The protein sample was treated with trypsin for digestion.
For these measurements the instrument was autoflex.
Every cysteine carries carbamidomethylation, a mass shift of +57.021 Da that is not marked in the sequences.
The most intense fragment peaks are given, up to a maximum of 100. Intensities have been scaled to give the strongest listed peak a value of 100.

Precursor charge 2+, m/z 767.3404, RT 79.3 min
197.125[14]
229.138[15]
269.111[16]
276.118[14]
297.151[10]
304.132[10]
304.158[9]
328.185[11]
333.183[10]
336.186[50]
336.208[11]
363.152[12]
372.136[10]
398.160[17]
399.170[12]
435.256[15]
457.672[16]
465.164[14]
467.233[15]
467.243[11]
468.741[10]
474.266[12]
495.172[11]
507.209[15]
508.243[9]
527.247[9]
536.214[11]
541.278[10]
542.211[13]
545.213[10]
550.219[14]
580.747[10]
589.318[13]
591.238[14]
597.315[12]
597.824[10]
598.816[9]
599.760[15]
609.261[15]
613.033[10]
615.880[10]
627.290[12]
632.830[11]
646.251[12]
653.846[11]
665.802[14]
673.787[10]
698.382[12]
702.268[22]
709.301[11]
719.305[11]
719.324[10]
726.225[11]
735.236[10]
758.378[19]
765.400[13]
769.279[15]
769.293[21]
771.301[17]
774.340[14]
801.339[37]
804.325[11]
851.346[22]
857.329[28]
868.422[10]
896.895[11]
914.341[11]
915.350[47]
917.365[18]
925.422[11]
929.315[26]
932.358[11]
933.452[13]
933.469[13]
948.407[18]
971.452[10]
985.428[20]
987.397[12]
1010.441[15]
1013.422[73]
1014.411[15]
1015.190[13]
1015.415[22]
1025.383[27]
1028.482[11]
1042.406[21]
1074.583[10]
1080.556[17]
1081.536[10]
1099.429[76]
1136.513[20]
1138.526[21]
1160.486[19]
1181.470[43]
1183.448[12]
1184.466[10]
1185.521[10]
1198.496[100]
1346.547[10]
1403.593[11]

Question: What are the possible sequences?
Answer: ANPDPNCCLGVFGL
Estimated probability: 99%
Competing matches: nothing close

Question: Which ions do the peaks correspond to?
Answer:
1198.496	b11
1099.429	b10
336.186	y3
1181.470	b11-NH3
1025.383	b9-NH3
929.315	b8
702.268	internal PNCCLG
1042.406	b9
769.293	b7
1136.513	y10
398.160	b4
435.256	y4
1014.411	a9
609.261	b6
765.400	y7
925.422	y8

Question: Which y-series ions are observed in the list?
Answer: y3, y4, y7, y8 and y10.